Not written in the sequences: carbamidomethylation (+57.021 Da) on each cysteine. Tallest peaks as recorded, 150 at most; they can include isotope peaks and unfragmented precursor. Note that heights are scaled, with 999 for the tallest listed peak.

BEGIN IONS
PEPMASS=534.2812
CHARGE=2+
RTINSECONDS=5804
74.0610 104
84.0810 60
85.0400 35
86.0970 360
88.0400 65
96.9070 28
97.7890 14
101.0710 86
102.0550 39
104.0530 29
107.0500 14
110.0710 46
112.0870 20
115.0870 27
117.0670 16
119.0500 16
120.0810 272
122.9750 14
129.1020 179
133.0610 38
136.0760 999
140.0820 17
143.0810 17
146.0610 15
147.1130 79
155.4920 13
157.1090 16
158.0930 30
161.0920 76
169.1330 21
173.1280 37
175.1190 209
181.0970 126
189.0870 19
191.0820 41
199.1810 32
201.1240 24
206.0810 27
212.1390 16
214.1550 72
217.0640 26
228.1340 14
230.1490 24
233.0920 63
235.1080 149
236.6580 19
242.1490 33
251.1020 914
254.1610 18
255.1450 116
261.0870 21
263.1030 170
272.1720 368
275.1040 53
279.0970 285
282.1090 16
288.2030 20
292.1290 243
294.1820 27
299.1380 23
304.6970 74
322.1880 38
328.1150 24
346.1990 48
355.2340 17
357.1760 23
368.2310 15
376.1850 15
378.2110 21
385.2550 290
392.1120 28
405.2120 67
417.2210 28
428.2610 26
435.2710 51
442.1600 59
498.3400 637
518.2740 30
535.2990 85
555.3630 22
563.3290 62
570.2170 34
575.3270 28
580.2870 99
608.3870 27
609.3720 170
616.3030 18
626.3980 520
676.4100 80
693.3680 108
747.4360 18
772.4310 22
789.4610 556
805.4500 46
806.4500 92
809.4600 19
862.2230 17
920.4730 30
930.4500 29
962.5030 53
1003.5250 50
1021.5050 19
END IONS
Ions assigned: 175.1190 (y1 +R) | 272.1720 (y2 +P) | 385.2550 (y3 +I) | 498.3400 (y4 +I) | 626.3980 (y5 +Q) | 789.4610 (y6 +Y) | 279.0970 (b2 +DY) | 442.1600 (b3 +Y) | 570.2170 (b4 +Q) | 157.1090 (y1-H2O) | 158.0930 (y1-NH3) | 254.1610 (y2-H2O) | 255.1450 (y2-NH3) | 368.2310 (y3-NH3) | 609.3720 (y5-NH3) | 772.4310 (y6-NH3) | 261.0870 (b2-H2O) | 88.0400 (a1) | 251.1020 (a2) | 214.1550 (int QI-CO) | 242.1490 (int QI) | 292.1290 (int YQ) | 355.2340 (int QII) | 405.2120 (int YQI) | 86.0970 (imm(L/I)) | 101.0710 (imm(Q)) | 112.0870 (imm(R-NH3)) | 136.0760 (imm(Y))
Match: DYYQIIPR
Match confidence: very strong, 99%
PTMs: none; Explained intensity: 65%; From protein: Protein O-glucosyltransferase 1 (Poglut1, G3V9D0)
Likely co-fragmented peptide: M(ox)DELQLFR, charge 2, m/z 534.26; its peaks: 322.1880 (y2) | 392.1120 (b3) | 435.2710 (y3) | 563.3290 (y4) | 676.4100 (y5)

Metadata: organism=Rattus norvegicus. Enzyme used for proteolysis: trypsin. The instrument was Q Exactive.